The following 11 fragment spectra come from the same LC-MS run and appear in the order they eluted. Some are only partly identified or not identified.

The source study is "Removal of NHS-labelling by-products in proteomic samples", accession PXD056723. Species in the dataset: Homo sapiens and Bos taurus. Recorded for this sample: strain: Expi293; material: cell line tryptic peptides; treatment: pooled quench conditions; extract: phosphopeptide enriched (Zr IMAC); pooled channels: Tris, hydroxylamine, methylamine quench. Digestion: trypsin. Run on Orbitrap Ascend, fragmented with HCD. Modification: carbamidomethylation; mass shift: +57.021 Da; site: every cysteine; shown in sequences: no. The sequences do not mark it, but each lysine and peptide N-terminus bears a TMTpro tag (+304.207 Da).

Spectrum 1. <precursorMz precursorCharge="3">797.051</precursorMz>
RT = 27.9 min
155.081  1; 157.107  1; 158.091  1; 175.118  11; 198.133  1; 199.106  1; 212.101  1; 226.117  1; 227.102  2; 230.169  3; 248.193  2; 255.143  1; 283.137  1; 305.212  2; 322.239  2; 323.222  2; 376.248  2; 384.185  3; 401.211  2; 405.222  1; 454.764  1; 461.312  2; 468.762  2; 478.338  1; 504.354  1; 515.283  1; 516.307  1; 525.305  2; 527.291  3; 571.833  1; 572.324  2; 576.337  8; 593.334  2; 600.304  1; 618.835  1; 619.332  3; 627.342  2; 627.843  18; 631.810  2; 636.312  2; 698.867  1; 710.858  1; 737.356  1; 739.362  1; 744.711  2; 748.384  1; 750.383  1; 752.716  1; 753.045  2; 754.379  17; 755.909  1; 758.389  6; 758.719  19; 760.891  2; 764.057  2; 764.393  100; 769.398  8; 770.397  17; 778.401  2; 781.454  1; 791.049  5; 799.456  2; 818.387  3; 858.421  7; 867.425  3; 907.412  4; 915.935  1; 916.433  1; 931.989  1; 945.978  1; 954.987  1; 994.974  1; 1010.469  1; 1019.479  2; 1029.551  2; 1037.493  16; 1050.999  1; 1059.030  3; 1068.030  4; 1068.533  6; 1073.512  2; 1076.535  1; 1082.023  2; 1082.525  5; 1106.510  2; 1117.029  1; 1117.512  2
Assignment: RDGPGLERS[Phospho]PGEPGGAAPER [90%]
Protein match: NAD-dependent protein deacetylase sirtuin-1 (SIRT1, Q96EB6) | Species: Homo sapiens
Fragment matches: 155.081 is int(GP), 157.107 is y1-H2O, 158.091 is y1-NH3, 175.118 is y1, 199.106 is int(EP-CO), 212.101 is int(GPG), 227.102 is int(EP), 283.137 is int(PGGA), 305.212 is intact tag, 384.185 is y3-NH3, 401.211 is y3, 461.312 is b1, 515.283 is b7++, 576.337 is b2, 593.334 is b8++, 600.304 is y6, 627.843 is b9-H3PO4++, 631.810 is y13-H3PO4++, 737.356 is y8-NH3, 754.379 is y8, 764.393 is precursor-H3PO4+++, 769.398 is b12-H3PO4++, 770.397 is b5-NH3, 791.049 is precursor-H2O+++, 818.387 is b12++, 858.421 is y18-H3PO4++, 907.412 is y18++, 915.935 is y19-H3PO4++, 916.433 is y19-H3PO4++ 13C, 945.978 is b17-H3PO4++, 994.974 is b17++, 1019.479 is y11-H2O, 1029.551 is b7, 1037.493 is y11, 1059.030 is b19-H3PO4++, 1106.510 is y12-H3PO4

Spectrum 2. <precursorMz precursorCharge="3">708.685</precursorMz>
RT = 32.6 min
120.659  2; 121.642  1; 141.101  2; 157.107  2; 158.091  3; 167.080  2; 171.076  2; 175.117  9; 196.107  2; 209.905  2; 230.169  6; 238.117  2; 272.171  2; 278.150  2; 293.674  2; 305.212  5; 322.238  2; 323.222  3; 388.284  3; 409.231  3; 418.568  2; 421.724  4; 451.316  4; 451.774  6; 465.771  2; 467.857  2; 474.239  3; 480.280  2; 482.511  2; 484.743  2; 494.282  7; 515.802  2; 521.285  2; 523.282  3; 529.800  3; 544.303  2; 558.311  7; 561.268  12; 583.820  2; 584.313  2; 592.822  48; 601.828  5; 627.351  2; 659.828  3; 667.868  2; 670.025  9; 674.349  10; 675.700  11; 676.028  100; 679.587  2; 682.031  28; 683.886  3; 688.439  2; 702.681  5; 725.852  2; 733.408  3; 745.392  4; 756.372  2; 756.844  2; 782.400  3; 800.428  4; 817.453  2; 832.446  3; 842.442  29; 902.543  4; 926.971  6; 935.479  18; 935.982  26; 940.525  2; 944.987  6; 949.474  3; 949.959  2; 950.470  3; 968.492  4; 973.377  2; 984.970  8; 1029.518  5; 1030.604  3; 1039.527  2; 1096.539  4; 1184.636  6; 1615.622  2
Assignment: RAGGGGGLGAGS[Phospho]PALSGGQGR [99%]
Protein match: Ras-related protein Rab-12 (RAB12, Q6IQ22) | Species: Homo sapiens
Fragment matches: 157.107 is y1-H2O, 158.091 is y1-NH3, 175.117 is y1, 305.212 is intact tag, 409.231 is b7++, 421.724 is y9++, 465.771 is b8++, 474.239 is y5, 484.743 is y11-H3PO4++, 494.282 is b9++, 521.285 is b10-NH3++, 529.800 is b10++, 558.311 is b11++, 561.268 is y6, 592.822 is b12-H3PO4++, 674.349 is y7, 676.028 is precursor-H3PO4+++, 702.681 is precursor-H2O+++, 725.852 is b14++, 733.408 is b15-H3PO4++, 745.392 is y8, 782.400 is b15++, 800.428 is b7-NH3, 817.453 is b7, 842.442 is y9, 968.492 is y11-H3PO4, 1039.527 is y12-H3PO4, 1096.539 is y13-H3PO4, 1184.636 is b12-H3PO4

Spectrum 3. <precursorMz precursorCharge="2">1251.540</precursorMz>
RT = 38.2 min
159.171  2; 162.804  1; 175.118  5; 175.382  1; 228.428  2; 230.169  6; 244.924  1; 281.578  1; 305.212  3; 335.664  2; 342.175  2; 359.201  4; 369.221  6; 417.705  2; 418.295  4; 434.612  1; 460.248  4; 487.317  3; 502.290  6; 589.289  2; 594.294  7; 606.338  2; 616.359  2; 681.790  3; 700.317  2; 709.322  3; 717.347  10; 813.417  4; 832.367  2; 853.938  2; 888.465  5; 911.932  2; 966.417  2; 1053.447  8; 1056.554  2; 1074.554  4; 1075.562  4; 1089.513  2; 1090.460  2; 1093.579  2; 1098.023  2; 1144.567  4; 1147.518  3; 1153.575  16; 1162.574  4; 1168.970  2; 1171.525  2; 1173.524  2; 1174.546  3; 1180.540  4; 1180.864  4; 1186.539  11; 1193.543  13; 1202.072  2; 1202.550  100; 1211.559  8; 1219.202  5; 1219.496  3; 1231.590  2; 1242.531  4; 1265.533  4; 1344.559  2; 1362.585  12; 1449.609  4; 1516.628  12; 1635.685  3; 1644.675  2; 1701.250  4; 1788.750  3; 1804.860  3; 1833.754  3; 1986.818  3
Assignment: LS[Phospho]EGSQPAEEEEDQETPSR [90%]; or LSEGS[Phospho]QPAEEEEDQETPSR [10%]
Too few site-determining ions to place the modification firmly.
Protein match: Apoptotic chromatin condensation inducer in the nucleus (ACIN1, Q9UKV3) | Species: Homo sapiens
Fragment matches (top candidate): 175.118 is y1, 305.212 is intact tag, 342.175 is y3-NH3, 359.201 is y3, 418.295 is b1, 460.248 is y4, 487.317 is b2-H3PO4, 589.289 is y5, 616.359 is b3-H3PO4, 700.317 is y6-NH3, 717.347 is y6, 832.367 is y7, 888.465 is b6-H3PO4, 1056.554 is b8-H3PO4, 1090.460 is y9, 1202.550 is precursor-H3PO4++, 1219.496 is y10, 1242.531 is precursor-H2O++, 1516.628 is y13, 1644.675 is y14, 1788.750 is y16

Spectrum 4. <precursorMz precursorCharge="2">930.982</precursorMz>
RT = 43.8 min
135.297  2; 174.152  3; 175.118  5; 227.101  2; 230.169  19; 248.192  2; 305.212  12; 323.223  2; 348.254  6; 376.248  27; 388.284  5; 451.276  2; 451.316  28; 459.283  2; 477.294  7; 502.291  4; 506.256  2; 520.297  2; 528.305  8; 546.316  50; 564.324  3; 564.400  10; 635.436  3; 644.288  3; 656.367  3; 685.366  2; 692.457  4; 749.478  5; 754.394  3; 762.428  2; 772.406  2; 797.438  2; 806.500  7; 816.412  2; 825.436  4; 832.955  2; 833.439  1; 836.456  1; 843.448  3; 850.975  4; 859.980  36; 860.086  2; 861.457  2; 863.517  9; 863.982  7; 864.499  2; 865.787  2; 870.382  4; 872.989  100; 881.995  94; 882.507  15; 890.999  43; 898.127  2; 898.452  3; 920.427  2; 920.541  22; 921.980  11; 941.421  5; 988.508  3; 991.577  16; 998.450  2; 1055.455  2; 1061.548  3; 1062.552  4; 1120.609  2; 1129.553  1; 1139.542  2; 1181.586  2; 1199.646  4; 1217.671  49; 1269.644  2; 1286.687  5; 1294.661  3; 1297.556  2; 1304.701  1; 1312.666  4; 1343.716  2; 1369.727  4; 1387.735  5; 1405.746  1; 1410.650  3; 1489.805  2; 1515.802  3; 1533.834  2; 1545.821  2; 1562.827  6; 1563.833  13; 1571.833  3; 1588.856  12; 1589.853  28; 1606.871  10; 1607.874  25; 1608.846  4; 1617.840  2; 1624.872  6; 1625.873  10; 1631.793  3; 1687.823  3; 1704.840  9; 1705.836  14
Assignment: ATS[Phospho]PEAGGGGGALK [99%]
Protein match: Mitogen-activated protein kinase kinase kinase 1 (MAP3K1, Q13233) | Species: Homo sapiens
Fragment matches: 227.101 is int(PE), 305.212 is intact tag, 348.254 is a1, 376.248 is b1, 451.316 is y1, 459.283 is b2-H2O, 477.294 is b2, 546.316 is b3-H3PO4, 564.400 is y2, 635.436 is y3, 644.288 is b3, 692.457 is y4, 749.478 is y5, 772.406 is b5-H3PO4, 806.500 is y6, 843.448 is b6-H3PO4, 863.517 is y7, 870.382 is b5, 881.995 is precursor-H3PO4++, 920.541 is y8, 921.980 is precursor-H2O++, 941.421 is b6, 991.577 is y9, 998.450 is b7, 1055.455 is b8, 1120.609 is y10, 1217.671 is y11, 1286.687 is y12-H3PO4, 1297.556 is b12, 1312.666 is b13-H3PO4, 1387.735 is y13-H3PO4, 1410.650 is b13

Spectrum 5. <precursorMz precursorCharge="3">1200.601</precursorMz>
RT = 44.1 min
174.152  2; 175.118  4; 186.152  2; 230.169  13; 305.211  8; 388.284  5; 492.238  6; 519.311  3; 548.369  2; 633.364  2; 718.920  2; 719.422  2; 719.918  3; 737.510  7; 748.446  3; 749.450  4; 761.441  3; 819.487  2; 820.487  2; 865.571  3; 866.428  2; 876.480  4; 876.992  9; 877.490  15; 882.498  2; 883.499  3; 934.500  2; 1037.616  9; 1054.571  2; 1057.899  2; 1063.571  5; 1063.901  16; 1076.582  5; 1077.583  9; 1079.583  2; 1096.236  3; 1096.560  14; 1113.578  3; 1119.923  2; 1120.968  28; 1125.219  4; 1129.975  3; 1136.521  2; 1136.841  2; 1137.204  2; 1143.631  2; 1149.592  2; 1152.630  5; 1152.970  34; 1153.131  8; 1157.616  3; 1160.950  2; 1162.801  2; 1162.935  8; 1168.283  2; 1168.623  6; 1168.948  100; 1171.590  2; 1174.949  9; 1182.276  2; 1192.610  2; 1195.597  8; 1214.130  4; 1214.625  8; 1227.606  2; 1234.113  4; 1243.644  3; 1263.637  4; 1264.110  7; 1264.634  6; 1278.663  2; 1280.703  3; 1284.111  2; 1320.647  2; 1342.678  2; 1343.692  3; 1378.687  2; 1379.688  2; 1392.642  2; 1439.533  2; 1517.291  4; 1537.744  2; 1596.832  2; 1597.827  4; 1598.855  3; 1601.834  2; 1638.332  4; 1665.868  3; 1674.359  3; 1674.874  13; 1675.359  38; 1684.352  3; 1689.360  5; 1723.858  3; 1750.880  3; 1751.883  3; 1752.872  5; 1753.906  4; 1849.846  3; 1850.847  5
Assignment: KGAGDGS[Phospho]DEEVDGKADGAEAKPAE [90%]
Protein match: Myosin-9 (MYH9, P35579) | Species: Homo sapiens
Fragment matches: 305.211 is intact tag, 519.311 is b5++, 737.510 is b1, 748.446 is y4, 819.487 is y5, 865.571 is b3, 876.480 is y12++, 1037.616 is b5, 1076.582 is y8

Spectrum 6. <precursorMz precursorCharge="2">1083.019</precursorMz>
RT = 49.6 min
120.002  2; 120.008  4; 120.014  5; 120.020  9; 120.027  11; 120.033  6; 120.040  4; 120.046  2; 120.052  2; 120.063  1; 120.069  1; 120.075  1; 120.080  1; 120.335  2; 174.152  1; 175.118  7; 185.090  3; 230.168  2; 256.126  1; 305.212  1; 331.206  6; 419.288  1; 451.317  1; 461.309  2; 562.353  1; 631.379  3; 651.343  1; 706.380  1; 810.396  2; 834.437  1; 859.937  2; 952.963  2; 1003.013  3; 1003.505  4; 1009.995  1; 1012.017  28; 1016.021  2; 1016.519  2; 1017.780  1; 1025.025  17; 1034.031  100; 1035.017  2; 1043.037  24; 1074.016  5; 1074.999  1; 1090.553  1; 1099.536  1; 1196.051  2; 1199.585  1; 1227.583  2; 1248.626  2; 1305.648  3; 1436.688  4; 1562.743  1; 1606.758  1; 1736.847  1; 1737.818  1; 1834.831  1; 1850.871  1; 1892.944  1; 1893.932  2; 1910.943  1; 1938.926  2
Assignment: RTS[Phospho]MGGTQQQFVEGVR [95%]; or RT[Phospho]SMGGTQQQFVEGVR [5%]
Too few site-determining ions to place the modification firmly.
Fragment matches (top candidate): 120.080 is F immonium, 175.118 is y1, 305.212 is intact tag, 331.206 is y3, 461.309 is b1, 562.353 is b2, 631.379 is b3-H3PO4, 706.380 is y6, 834.437 is y7, 1034.031 is precursor-H3PO4++, 1074.016 is precursor-H2O++, 1090.553 is y9, 1248.626 is y11, 1305.648 is y12, 1436.688 is y13, 1606.758 is y15-H3PO4, 1736.847 is b13-H3PO4, 1834.831 is b13, 1892.944 is b15-H3PO4, 1893.932 is b15-H3PO4 13C

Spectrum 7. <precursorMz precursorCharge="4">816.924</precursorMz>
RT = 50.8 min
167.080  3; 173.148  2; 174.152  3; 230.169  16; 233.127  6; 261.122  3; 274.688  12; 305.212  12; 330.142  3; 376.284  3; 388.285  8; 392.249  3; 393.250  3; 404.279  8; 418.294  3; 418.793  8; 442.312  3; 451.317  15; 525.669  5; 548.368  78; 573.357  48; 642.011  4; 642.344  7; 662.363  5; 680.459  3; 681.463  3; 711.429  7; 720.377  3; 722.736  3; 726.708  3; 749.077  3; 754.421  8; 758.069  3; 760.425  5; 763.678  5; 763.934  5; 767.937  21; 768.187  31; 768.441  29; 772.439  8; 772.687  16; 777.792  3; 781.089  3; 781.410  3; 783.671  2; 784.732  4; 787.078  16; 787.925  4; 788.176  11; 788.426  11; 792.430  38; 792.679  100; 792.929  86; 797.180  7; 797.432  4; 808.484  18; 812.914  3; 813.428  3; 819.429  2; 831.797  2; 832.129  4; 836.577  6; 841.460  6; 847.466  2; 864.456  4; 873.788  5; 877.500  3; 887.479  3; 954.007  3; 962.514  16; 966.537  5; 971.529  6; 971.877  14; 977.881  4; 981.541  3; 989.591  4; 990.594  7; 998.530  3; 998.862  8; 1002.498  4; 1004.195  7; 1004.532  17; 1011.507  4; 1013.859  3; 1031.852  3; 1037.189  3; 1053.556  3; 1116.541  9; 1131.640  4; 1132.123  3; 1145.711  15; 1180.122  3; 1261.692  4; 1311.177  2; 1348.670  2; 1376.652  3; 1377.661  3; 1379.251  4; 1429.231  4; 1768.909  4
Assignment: VKPET[Phospho]PPRQSHSGSIS[Phospho]PYPK [70%]; or VKPET[Phospho]PPRQS[Phospho]HSGSISPYPK [5%]; or VKPET[Phospho]PPRQSHS[Phospho]GSISPYPK [5%]
Too few site-determining ions to place the modification firmly.
Protein match: Serine/arginine repetitive matrix protein 2 (SRRM2, Q9UQ35) | Species: Homo sapiens
Fragment matches (top candidate): 274.688 is y2++, 305.212 is intact tag, 376.284 is a1, 404.279 is b1, 418.793 is b2++, 451.317 is y1, 548.368 is y2, 573.357 is b5-H3PO4++, 662.363 is b6-NH3++, 711.429 is y3, 792.430 is precursor-H3PO4++++, 792.679 is precursor-H3PO4++++ 13C, 792.929 is precursor-H3PO4++++ 13C2, 808.484 is y4, 836.577 is b2, 877.500 is y5-H3PO4, 962.514 is y15-H3PO4++, 990.594 is y6-H3PO4, 1002.498 is y15-H2O++, 1011.507 is y15++, 1145.711 is b5-H3PO4, 1180.122 is b16-H3PO4++

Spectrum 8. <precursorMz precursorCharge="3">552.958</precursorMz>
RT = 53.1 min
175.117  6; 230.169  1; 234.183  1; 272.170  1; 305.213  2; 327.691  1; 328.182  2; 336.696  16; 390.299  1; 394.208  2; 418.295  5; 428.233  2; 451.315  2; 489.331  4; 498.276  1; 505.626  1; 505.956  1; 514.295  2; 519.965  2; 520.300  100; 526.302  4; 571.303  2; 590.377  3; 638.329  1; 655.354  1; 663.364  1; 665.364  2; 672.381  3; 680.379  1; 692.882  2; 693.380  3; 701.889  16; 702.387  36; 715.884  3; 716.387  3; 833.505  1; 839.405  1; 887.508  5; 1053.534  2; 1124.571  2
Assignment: LATLS[Phospho]DQVNRR [98%]
Protein match: Unconventional myosin-XVIIIa (MYO18A, Q92614) | Species: Homo sapiens
Fragment matches: 175.117 is y1, 305.213 is intact tag, 328.182 is y5-NH3++, 336.696 is y5++, 390.299 is a1, 394.208 is y6++, 418.295 is b1, 428.233 is y3-NH3, 489.331 is b2, 498.276 is int(QVNR), 520.300 is precursor-H3PO4+++, 571.303 is y10-H3PO4++, 590.377 is b3, 655.354 is y5-NH3, 672.381 is y5, 887.508 is b6-H3PO4

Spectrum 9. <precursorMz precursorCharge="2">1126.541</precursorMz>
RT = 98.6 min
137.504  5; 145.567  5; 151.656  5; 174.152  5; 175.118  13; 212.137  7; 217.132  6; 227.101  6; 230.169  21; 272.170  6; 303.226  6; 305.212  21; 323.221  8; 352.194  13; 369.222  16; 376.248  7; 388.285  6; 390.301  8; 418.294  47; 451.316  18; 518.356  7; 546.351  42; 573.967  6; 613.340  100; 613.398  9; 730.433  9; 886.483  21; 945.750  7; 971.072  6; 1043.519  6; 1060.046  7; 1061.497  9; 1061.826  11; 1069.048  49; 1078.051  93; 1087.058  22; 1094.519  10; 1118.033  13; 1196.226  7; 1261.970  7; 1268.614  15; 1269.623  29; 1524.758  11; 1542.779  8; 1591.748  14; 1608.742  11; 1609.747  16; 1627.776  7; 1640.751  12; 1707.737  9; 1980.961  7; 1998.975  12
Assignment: LQPSSS[Phospho]PENSLDPFPPR [75%]; or LQPSS[Phospho]SPENSLDPFPPR [20%]
Too few site-determining ions to place the modification firmly.
Protein match: Ataxin-2-like protein (ATXN2L, Q8WWM7) | Species: Homo sapiens
Fragment matches (top candidate): 175.118 is y1, 227.101 is int(PE), 272.170 is y2, 305.212 is intact tag, 352.194 is y3-NH3, 369.222 is y3, 390.301 is a1, 418.294 is b1, 518.356 is a2, 546.351 is b2, 613.340 is y5, 730.433 is b4, 886.483 is b6-H3PO4, 1118.033 is precursor-NH3++, 1268.614 is y11, 1608.742 is y15-H3PO4, 1609.747 is y15-H3PO4 13C

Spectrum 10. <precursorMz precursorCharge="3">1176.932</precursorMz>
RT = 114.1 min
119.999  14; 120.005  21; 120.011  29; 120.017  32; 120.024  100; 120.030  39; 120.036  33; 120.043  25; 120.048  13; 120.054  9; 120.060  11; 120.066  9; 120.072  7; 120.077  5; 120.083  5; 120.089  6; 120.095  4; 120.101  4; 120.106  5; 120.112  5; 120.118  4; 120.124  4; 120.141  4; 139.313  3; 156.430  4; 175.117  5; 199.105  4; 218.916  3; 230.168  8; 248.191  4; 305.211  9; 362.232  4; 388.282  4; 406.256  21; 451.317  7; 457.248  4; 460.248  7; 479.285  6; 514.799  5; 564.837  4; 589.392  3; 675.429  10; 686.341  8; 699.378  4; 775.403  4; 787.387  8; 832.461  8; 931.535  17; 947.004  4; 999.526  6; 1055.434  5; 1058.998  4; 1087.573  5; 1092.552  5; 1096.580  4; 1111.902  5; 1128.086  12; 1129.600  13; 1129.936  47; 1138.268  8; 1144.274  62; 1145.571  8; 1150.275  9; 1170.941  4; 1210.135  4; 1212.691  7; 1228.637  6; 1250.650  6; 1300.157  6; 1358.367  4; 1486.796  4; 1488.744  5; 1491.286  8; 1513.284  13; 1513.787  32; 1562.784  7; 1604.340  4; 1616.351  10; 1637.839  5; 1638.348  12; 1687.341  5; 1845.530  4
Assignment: TPESIVPIAPELQPSTS[Phospho]RNQLVTPEPTSR [45%]; or TPESIVPIAPELQPS[Phospho]TSRNQLVTPEPTSR [30%]; or TPESIVPIAPELQPST[Phospho]SRNQLVTPEPTSR [15%]
Too few site-determining ions to place the modification firmly.
Protein match: Mediator of DNA damage checkpoint protein 1 (MDC1, Q14676) | Species: Homo sapiens
Fragment matches (top candidate): 175.117 is y1, 305.211 is intact tag, 406.256 is b1, 460.248 is y4, 686.341 is y6, 699.378 is y12++, 787.387 is y7, 832.461 is b5, 931.535 is b6, 1144.274 is precursor-H3PO4+++, 1170.941 is precursor-H2O+++, 1250.650 is y23-H3PO4++, 1513.284 is y28-H3PO4++, 1513.787 is y28-H3PO4++ 13C

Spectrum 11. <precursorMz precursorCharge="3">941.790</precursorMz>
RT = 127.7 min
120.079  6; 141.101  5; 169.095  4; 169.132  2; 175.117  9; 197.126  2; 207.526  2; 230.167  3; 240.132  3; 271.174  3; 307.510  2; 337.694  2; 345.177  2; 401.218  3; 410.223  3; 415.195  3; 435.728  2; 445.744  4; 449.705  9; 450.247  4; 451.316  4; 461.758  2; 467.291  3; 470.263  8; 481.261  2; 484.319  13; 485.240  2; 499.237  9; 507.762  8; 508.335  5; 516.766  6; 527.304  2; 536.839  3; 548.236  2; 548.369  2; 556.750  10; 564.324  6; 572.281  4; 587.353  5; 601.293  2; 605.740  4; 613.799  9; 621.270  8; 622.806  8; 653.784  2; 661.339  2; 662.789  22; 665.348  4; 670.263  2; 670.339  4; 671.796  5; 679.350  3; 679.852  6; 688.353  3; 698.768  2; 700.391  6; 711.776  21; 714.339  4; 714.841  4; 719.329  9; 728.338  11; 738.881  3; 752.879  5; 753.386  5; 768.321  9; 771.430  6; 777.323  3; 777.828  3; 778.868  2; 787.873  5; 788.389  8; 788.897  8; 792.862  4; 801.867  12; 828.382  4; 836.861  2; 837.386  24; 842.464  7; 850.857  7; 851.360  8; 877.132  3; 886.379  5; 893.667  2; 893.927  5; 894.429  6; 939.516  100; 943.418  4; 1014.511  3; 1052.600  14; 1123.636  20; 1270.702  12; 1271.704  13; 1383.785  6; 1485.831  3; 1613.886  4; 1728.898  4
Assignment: RGS[Phospho]SGS[Phospho]VDETLFALPAASEPVIR [65%]; or RGSS[Phospho]GS[Phospho]VDETLFALPAASEPVIR [25%]; or RGS[Phospho]S[Phospho]GSVDETLFALPAASEPVIR [5%]
Too few site-determining ions to place the modification firmly.
Protein match: Reticulon-4 (RTN4, Q9NQC3) | Species: Homo sapiens
Fragment matches (top candidate): 120.079 is F immonium, 141.101 is int(PA-CO), 169.095 is int(PA), 169.132 is int(PV-CO), 175.117 is y1, 197.126 is int(PV), 240.132 is int(PAA), 271.174 is y2-NH3, 337.694 is b4-H3PO4++, 415.195 is b5++, 449.705 is b6-H3PO4++, 467.291 is y4-NH3, 470.263 is y9++, 484.319 is y4, 499.237 is b7-H3PO4++, 556.750 is b8-H3PO4++, 587.353 is b3-H3PO4, 605.740 is b8++, 621.270 is b9-H3PO4++, 670.263 is b9++, 671.796 is b10-H3PO4++, 700.391 is y6, 711.776 is b10-H2O++, 728.338 is b11-H3PO4++, 768.321 is b11-H2O++, 771.430 is y7, 777.323 is b11++, 777.828 is b11++ 13C, 801.867 is b12-H3PO4++, 837.386 is b13-H3PO4++, 842.464 is y8, 850.857 is b12++, 851.360 is b12++ 13C, 886.379 is b13++, 893.927 is b14-H3PO4++, 894.429 is b14-H3PO4++ 13C, 939.516 is y9, 1052.600 is y10, 1123.636 is y11, 1270.702 is y12, 1271.704 is y12 13C, 1383.785 is y13, 1613.886 is y15, 1728.898 is y16